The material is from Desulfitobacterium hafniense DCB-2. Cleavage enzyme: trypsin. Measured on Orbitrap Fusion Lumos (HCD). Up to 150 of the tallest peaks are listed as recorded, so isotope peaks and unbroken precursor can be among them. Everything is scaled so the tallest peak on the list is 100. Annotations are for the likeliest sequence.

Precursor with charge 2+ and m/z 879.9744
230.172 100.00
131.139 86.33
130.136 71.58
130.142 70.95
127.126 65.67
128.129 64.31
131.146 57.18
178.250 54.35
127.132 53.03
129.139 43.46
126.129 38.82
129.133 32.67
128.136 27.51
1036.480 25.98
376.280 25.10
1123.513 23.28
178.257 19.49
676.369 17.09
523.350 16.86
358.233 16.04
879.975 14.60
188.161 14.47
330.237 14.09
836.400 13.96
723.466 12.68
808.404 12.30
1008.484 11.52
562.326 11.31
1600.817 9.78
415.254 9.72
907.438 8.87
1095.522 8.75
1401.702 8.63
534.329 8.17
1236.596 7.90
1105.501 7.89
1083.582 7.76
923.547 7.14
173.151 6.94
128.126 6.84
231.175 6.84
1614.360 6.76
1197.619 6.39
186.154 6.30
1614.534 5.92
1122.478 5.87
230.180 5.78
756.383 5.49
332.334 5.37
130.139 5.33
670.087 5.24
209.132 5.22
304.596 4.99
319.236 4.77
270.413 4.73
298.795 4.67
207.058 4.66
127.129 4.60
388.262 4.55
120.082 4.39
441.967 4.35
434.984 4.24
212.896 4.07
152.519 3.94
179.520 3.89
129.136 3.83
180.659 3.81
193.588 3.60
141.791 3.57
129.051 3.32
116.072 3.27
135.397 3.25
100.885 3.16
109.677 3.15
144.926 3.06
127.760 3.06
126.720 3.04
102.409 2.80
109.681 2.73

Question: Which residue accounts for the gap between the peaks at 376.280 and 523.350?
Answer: The two peaks differ by 147.070; this matches phenylalanine (F), residue mass 147.068.

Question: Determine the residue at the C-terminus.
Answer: That is lysine (K).

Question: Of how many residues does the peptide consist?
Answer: 11 amino acid residues.

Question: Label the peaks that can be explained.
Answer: y(1) 376.28; y(2) 523.35; y(4) 723.47; y(6) 923.55; y(7) 1083.58; y(8) 1197.62; b(1) 358.23; b(2) 415.25; b(3) 562.33; b(4) 676.37; b(5) 836.40; b(6) 907.44; b(7) 1036.48; b(8) 1123.51; b(9) 1236.60; b(8)-H2O 1105.50; a(1) 330.24; a(3) 534.33; a(5) 808.40; a(7) 1008.48; a(8) 1095.52; precursor++ 879.98; immonium F 120.08; intact tag 230.17; reporter ion 126.13; reporter ion 127.13; reporter ion 127.13; reporter ion 127.13; reporter ion 128.13; reporter ion 128.13; reporter ion 128.14; reporter ion 129.13; reporter ion 129.14; reporter ion 129.14; reporter ion 130.14; reporter ion 130.14; reporter ion 130.14; reporter ion 131.14; reporter ion 131.15; intact tag M+1 231.18

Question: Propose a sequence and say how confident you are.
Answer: (+229.16)-QGFNC(+57.02)AESIFK(+229.16)
ID confidence: 0.99
Alternatives: -

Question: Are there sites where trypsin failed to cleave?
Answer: It has none.

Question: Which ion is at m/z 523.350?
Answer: The peak at m/z 523.350 is assigned to y(2), which represents the last 2 residues (FK), charge 1+.

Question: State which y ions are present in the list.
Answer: y1, y2, y4, y6, y7 and y8.

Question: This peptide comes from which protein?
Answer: C_GCAxxG_C_C family protein (Dhaf_3781, B8FRN7), residues 18 to 28.